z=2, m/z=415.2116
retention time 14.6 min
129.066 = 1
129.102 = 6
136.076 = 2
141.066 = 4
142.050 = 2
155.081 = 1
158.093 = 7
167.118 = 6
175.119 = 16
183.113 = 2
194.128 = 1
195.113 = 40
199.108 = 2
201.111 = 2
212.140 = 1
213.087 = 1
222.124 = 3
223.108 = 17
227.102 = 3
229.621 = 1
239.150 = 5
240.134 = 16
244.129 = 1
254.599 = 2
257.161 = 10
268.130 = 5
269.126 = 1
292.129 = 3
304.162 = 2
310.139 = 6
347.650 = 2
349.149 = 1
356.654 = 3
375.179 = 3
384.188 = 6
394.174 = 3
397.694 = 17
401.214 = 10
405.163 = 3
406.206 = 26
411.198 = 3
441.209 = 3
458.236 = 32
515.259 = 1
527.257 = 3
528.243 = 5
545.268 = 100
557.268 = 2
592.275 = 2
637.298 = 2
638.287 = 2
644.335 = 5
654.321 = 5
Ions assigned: y1 +R = 175.12, y2 +E = 304.16, y3 +P = 401.21, y4 +G = 458.24, y4++ = 229.62, y5 +S = 545.27, y6 +V = 644.34, y3-NH3 = 384.19, y4-NH3 = 441.21, y5-H2O = 527.26, y5-NH3 = 528.24, b2-NH3 = 268.13, b4-H2O = 411.20, b6-H2O = 637.30, a1 = 158.09, a2 = 257.16, p-H2O++ = 406.21, int GP = 155.08, int PE-CO = 199.11, int PE = 227.10, int VSG = 244.13
Possible sequences:
1. [Carbamidomethyl]-QVSGPER [very likely, 90%]
Modified residues: carbamidomethylation on the N-terminus
Elemental formula: C33H56N12O13
Mass error: -0.4 ppm
Explained intensity: 60%
Cleavages seen: 6 of 6
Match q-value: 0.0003
Organism: Homo sapiens

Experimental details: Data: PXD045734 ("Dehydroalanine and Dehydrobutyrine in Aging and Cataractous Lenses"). Sample source (organism): Homo sapiens. Sample details: material: lens fiber cells; extract: urea-insoluble fraction. The protease used was trypsin. The fragmentation method was HCD, and the measurements were made on Q Exactive.